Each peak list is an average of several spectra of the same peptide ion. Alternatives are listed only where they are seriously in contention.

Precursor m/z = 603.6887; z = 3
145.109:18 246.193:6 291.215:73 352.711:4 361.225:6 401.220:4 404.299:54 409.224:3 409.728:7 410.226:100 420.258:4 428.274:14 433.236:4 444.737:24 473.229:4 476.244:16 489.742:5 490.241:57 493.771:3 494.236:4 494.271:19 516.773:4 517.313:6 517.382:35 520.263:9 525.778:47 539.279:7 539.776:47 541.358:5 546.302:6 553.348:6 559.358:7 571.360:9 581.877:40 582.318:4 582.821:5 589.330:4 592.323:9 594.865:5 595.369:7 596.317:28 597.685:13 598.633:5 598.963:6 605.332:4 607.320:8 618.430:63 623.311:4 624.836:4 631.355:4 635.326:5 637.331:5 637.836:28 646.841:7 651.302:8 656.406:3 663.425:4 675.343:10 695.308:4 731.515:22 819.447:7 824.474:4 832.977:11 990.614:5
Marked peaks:
410.226,b5++
291.215,y1
618.430,y4
490.241,b6++
404.299,y2
539.776,b7++
517.382,y3
637.836,b9-H2O++
596.317,b8++
731.515,y5
145.109,intact tag
597.685,prec-H2O+++
646.841,b9++
819.447,b5
546.302,int. GK(itraq4)TD
990.614,y7
352.711,b4++
401.220,b5-H2O++
Proposed peptide: (itraq4)-EGK(itraq4)TDC(cam)VLTLIK(itraq4) [secure]
Mods: an iTRAQ 4-plex tag on the N-terminus, an iTRAQ 4-plex tag on K3, carbamidomethylation on C6 and an iTRAQ 4-plex tag on K12; Calculated mass: 1808.0443 Da; Share of listed intensity explained: 60%

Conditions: The sample derives from Plasmodium falciparum. Frag. method: HCD.